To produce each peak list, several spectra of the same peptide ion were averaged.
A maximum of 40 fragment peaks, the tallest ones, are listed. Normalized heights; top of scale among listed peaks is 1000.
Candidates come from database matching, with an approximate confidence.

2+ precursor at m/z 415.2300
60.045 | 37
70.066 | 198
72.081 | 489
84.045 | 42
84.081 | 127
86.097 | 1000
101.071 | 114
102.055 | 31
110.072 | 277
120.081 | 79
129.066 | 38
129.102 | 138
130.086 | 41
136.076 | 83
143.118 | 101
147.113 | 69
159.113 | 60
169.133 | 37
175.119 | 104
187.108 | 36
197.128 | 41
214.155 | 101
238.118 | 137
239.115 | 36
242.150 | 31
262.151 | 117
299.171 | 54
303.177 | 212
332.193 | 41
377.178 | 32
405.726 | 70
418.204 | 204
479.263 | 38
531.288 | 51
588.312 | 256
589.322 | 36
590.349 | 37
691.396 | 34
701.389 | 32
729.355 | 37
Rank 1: AGIGIN(deam)AGR - very strong
Calculated monoisotopic mass: 828.4454 Da
Intensity explained: 48%
Stretches of unproven order: A1-G2, A7-G8
Fragment matches:
- 86.097: immonium L/I
- 101.071: a2
- 129.066: b2
- 175.119: y1
- 214.155: a3
- 242.150: b3
- 299.171: b4
- 303.177: y3
- 418.204: y4
- 531.288: y5
- 588.312: y6
- 589.322: y6 M+1
- 701.389: y7

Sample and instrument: Organism of origin: Escherichia coli. Fragment ions were generated by HCD.